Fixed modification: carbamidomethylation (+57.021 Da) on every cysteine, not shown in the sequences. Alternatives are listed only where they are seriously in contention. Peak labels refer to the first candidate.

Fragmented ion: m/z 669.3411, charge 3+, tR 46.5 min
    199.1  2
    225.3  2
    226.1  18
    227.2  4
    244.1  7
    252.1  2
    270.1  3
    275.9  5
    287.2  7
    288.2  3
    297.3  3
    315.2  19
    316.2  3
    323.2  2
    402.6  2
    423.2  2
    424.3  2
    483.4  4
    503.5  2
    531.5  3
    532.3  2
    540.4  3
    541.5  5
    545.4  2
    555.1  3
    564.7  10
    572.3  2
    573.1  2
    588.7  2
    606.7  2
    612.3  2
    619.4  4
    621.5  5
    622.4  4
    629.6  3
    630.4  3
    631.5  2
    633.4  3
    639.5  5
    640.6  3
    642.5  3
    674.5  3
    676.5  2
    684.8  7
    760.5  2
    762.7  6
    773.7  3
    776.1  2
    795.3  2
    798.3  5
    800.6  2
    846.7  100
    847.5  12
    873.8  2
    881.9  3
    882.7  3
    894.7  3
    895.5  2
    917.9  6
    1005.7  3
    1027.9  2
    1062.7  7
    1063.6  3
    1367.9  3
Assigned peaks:
226.1 → b_3-H2O
297.3 → b_4-H2O
315.2 → b_4
423.2 → y_3
483.4 → b_6
540.4 → b_7
564.7 → y_15^3
621.5 → b_8-H2O
639.5 → b_8
846.7 → y_15^2
847.5 → b_10-NH3
1005.7 → y_8
1367.9 → y_11
Top candidate: ATAAPAGVPQHPQDLEFTR (prob. 99%)
Theoretical neutral mass: 2005.0017 Da | Mass error: -0.1 ppm | Bonds covered: 6 of 18

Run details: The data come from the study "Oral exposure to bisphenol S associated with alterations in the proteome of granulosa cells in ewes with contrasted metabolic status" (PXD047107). Source organism: Ovis aries. Sample conditions: strain: Ile-de-France; material: granulosa cells from preovulatory follicles; fraction: gel band 3. The peptides result from digestion with trypsin. Instrument of acquisition: LTQ Orbitrap Velos. Low-resolution MS/MS; allow 0.5 m/z on fragment masses.